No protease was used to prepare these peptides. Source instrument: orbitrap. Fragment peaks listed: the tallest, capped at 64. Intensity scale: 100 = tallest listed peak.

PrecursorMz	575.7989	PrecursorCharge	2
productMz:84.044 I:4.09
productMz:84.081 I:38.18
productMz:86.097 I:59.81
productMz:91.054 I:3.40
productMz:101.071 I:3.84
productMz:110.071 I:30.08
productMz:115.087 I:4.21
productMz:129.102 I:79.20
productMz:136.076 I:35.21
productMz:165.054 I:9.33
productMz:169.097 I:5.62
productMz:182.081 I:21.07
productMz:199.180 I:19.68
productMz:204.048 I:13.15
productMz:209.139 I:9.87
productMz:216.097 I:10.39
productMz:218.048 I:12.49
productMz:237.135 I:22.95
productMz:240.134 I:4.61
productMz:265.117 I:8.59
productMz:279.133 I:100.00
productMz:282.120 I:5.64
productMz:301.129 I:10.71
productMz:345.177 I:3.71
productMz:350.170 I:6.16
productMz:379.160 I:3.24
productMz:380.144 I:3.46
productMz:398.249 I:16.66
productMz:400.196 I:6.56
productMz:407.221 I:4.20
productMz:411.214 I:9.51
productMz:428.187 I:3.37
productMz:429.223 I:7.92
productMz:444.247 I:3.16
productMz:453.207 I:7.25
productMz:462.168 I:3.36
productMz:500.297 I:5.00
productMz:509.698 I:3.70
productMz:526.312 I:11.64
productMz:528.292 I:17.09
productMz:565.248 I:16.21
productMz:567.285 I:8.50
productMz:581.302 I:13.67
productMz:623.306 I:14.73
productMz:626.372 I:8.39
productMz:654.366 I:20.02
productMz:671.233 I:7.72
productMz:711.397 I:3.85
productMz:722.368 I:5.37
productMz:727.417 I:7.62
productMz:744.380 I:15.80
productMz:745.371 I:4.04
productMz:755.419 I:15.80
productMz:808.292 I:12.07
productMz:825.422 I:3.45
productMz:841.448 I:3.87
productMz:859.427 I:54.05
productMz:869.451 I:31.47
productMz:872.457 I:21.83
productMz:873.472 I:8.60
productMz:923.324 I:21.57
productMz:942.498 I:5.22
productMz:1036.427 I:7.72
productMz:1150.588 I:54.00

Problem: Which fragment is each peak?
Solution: Imm-E-H2O 84.044; Imm-K-NH3 84.081; Imm-H 110.071; Imm-Y 136.076; y1 182.081; y2 279.133; internal-SEK 345.177; internal-YHV 400.196; y3 407.221; b3-H2O 411.214; b3 429.223; internal-VSEK 444.247; internal-HVSE 453.207; a4 500.297; b4 528.292; precursor-NH3++ 567.285; y5 623.306; y6 722.368; b6 744.380; y7 859.427; b7 872.457; precursor 1150.588

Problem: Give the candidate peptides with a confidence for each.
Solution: KYHVSEKPY [high, 99%]

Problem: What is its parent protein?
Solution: NADH dehydrogenase [ubiquinone] 1 beta subcomplex subunit 6 (NDUFB6, O95139), residues 87 to 95.

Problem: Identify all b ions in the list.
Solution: b3, b4, b6 and b7.

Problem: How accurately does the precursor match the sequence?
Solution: With a calculated m/z of 575.7982, the error comes to +1.2 ppm.

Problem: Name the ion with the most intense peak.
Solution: m/z 279.133 = y2; the last 2 residues (PY), charge 1+.